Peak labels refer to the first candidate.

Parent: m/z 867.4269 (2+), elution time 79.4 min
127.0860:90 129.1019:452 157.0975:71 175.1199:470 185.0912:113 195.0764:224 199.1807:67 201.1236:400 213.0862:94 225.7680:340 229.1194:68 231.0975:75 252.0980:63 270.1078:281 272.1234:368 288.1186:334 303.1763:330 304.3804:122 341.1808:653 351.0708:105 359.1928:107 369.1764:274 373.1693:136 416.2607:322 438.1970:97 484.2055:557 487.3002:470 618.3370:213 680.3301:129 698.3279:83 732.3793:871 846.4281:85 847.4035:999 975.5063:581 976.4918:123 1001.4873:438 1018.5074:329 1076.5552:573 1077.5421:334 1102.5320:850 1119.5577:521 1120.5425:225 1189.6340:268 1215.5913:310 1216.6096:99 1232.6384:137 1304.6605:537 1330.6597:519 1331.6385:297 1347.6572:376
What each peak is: y7+ at 847.40, y6+ at 732.38, y9-NH3+ at 1102.53, b5-H2O+ at 484.21, y9+ at 1119.56, y1+ at 175.12, y4+ at 487.30, internal-GV-CO at 129.10, y8-NH3+ at 1001.49, internal-DL-CO at 201.12, y11+ at 1347.66, internal-GVD at 272.12, b3+ at 288.12, y2+ at 303.18, y8+ at 1018.51, y3+ at 416.26, b3-H2O+ at 270.11, b4-H2O+ at 369.18, y5+ at 618.34, y10+ at 1232.64, internal-TGVD at 373.17, b2-H2O+ at 213.09, b7-H2O+ at 698.33, b2+ at 231.10, internal-GV at 157.10, internal-DL at 229.12
Suggested sequence: ETGVDLTK[Carbamyl]DNMALQR (prob. 90%)
Precursor error: -1.2 ppm
Intensity explained: 61%
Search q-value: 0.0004
Source protein: Stress-70 protein, mitochondrial (HSPA9, P38646)
Protein positions: 293-307
Species: Homo sapiens
Observed mass: 1732.839 Da
Residues whose order the peaks leave open: E1-T2

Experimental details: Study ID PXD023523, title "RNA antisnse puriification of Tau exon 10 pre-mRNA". Source species: Homo sapiens. Sample details: strain: SH-SY5Y; material: cells; genotype: stably expressing Tau minigene; treatment: Tau minigene pre-mRNA probe pull-down; extract: RNA antisense purification after UV crosslinking. Digestion of the proteins employed trypsin. Instrument: Q Exactive HF (fragmentation by HCD).